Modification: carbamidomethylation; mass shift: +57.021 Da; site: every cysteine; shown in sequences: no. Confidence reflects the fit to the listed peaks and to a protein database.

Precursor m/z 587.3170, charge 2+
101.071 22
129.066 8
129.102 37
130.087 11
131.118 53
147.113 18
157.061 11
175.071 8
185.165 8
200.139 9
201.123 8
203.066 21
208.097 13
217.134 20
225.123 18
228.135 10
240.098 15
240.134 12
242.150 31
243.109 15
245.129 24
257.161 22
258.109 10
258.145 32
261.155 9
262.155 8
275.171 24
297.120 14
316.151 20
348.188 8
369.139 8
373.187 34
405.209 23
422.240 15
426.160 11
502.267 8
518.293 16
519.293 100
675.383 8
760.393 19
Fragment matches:
y1	147.113
y2	275.171
y3	422.240
y4	519.293
y6	675.383
b2	242.150
y1-H2O	129.102
y1-NH3	130.087
y2-H2O	257.161
y2-NH3	258.145
y3-NH3	405.209
y4-NH3	502.267
b2-NH3	225.123
PFQ internal	373.187
immonium Q	101.071
Candidate: LQEQGVPFQK 99%
Precursor mass error: +0.4 ppm | Explained intensity: 53% | Cleavages seen: 6 of 9 | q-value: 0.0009 | Precursor neutral mass: 1172.619 Da | Order taken from the database: L1-Q2, E3-Q4, G5-V6

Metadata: Organism(s): Drosophila melanogaster. Sample conditions: extract: affinity pull-down. Peptides were produced with trypsin as the protease. Instrument = Q Exactive; fragmentation = HCD.